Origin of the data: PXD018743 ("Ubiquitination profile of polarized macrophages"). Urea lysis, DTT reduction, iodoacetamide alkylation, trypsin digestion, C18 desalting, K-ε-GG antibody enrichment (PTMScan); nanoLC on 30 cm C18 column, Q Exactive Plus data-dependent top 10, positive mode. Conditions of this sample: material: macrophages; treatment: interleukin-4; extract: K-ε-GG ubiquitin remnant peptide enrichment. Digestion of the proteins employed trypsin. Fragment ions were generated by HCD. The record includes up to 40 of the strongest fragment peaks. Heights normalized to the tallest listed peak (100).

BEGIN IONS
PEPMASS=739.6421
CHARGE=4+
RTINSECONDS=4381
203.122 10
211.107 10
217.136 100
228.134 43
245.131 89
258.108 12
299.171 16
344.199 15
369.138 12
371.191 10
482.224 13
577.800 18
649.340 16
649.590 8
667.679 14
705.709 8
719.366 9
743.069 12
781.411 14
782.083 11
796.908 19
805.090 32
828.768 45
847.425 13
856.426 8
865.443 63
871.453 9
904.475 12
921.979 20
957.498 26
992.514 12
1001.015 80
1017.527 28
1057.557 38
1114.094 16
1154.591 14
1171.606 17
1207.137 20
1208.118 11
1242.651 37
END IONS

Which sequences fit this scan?
LMVQAADLLSAIHTSLHHGIQAQNGTTK (99%)

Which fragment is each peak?
mz,ion
217.136,a2+
228.134,internal VQ
245.131,b2+
258.108,internal AAD
299.171,internal VQA
344.199,b3+
371.191,internal AADL
577.800,y11++
667.679,y19+++
719.366,y7+
743.069,y21+++
781.411,y22+++
796.908,y15++
805.090,y23+++
828.768,y24+++
847.425,y8+
856.426,y16-H2O++
865.443,y16++
871.453,y25+++
904.475,y26+++
921.979,y17++
957.498,y18++
1001.015,y19++
1017.527,y10+
1057.557,y20++
1114.094,y21++
1154.591,y11+
1171.606,y22++
1207.137,y23++
1242.651,y24++

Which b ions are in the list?
b2 and b3.

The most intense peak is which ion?
The identity of the m/z 217.136 peak is a2+: the first 2 residues (LM), charge 1+, minus CO.

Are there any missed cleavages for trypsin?
No, none.